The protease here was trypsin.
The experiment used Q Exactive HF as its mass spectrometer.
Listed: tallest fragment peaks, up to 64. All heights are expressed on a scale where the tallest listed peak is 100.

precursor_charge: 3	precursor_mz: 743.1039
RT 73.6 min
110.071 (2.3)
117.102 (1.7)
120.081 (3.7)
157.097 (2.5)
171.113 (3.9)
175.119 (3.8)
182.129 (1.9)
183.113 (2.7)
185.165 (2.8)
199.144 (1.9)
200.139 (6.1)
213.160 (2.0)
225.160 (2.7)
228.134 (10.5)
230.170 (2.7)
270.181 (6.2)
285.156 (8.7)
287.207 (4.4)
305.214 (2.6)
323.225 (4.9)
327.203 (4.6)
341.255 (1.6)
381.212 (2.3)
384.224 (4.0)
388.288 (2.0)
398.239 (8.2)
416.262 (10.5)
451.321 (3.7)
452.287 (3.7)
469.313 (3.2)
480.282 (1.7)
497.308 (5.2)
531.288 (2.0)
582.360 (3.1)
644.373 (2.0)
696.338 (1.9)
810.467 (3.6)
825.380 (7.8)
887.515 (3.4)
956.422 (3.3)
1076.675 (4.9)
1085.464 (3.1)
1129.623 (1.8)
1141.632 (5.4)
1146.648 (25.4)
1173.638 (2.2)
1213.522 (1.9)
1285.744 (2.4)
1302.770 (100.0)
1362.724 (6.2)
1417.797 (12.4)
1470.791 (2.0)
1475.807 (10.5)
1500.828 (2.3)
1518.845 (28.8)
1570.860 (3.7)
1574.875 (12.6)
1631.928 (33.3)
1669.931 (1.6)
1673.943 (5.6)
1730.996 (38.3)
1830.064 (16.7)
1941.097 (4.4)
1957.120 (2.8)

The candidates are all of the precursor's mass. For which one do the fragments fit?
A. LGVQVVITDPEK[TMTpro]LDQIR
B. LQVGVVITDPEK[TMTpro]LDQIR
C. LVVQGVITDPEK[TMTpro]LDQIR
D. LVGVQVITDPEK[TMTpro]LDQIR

Option A, LGVQVVITDPEK[TMTpro]LDQIR. Count of matched b and y ions: 15 for A, 13 for B, 12 for C and 13 for D.

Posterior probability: 0.99
Peak labels: int(GV) 157.097, b2 171.113, y1 175.119, int(VI-CO) 185.165, int(VV) 199.144, int(VQ-CO) 200.139, int(VI) 213.160, int(VQ) 228.134, b3 270.181, int(GVQ) 285.156, whole tag 305.214, int(VQV) 327.203, b4-NH3 381.212, int(GVQV) 384.224, b4 398.239, y3 416.262, a5 469.313, b5-NH3 480.282, b5 497.308, y4 531.288, y5 644.373, int(PEK[TMTpro]LD) 887.515, y6 1076.675, y8-NH3 1285.744, y8 1302.770, y9 1417.797, y10-H2O 1500.828, y10 1518.845, y11 1631.928, y12 1730.996, y13 1830.064, y14-NH3 1941.097